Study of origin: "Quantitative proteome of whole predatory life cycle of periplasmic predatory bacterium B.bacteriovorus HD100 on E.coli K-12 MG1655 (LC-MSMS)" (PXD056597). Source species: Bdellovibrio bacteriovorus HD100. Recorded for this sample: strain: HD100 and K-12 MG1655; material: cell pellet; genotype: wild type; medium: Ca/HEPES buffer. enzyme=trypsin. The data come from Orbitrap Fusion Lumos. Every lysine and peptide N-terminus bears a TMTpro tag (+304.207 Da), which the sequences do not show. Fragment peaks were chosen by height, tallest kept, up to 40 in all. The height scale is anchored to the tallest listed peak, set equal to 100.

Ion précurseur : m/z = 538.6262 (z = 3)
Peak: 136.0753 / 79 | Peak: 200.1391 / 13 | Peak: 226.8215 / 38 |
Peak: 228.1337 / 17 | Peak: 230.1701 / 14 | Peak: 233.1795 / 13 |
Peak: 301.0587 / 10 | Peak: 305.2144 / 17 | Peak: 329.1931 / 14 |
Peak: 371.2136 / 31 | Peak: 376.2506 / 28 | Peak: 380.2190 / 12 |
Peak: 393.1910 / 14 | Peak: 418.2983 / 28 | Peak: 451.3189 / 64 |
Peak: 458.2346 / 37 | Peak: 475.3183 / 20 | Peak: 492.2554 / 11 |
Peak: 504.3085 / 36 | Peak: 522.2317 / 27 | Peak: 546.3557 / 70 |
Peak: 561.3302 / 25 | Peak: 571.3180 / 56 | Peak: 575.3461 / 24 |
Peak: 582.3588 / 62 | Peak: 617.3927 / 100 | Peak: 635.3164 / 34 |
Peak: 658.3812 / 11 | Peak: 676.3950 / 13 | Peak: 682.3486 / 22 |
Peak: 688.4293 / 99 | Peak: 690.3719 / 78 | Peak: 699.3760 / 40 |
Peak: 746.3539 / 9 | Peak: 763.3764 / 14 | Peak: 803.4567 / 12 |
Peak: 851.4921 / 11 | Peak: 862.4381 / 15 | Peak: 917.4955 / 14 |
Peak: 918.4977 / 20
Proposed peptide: IGAAAYQLEAM(ox)R
Confidence: 0.99
Precursor error: +0.0 ppm
Intensity explained: 54%
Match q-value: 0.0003
Order not fixed by the main ion series: A10-R12
Fragment matches: {"Y immonium": 136.0753, "cleaved tag": 305.2144, "y3-CH4SO+": 329.1931, "y3+": 393.1910, "b1+": 418.2983, "y4-CH4SO+": 458.2346, "b2+": 475.3183, "y4+": 522.2317, "b3+": 546.3557, "y5-CH4SO+": 571.3180, "b4+": 617.3927, "y5+": 635.3164, "b5+": 688.4293, "y6-CH4SO+": 699.3760, "y6-NH3+": 746.3539, "y6+": 763.3764, "b6+": 851.4921, "y7-CH4SO+": 862.4381}